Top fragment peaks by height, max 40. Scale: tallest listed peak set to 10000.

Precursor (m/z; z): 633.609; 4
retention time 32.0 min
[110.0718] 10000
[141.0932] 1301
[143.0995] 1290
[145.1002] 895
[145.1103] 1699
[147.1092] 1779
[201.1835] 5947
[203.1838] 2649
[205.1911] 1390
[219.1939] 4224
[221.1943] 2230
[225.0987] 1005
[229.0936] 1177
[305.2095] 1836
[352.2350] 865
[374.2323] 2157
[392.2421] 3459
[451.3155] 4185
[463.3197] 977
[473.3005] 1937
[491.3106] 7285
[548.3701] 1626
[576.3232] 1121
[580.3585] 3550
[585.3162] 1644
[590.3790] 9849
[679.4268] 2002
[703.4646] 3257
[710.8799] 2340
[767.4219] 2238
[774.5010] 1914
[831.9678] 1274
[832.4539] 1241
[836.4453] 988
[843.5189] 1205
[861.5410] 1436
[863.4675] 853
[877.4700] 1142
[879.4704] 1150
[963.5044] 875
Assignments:
110.0718: immonium H
590.3790: b(3)
491.3106: b(2)
451.3155: y(1)
580.3585: y(2)
392.2421: b(1)
703.4646: b(4)
710.8799: y(10)++
767.4219: y(11)++
679.4268: y(3)
473.3005: b(2)-H2O
774.5010: b(5)
305.2095: intact tag
585.3162: b(14)+++
861.5410: b(6)
843.5189: b(6)-H2O
879.4704: y(13)++
877.4700: b(14)++
225.0987: int(SH)
463.3197: a(2)
Leading candidate: (itraq8)-SVVLASHLGRPDGC(cam)VVEK(itraq8)
Conf.: high, 99%
Elemental formula: C96[13C]14H187N31[15N]2O32S; Calculated mass: 2530.4151 Da; Share of listed intensity explained: 64%; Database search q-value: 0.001; Observed mass: 2530.407 Da; Residues whose order the peaks leave open: G9-C14

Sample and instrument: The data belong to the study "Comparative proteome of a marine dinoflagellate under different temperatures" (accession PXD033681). Origin (species): Prorocentrum donghaiense. Conditions of this sample: material: cells; medium: K medium in filtered seawater (30 psu); itraq mix: 19, 22, 25 and 28 °C, two biological replicates each. Peptides were produced with trypsin as the protease. Spectra from Q Exactive, fragmentation method HCD.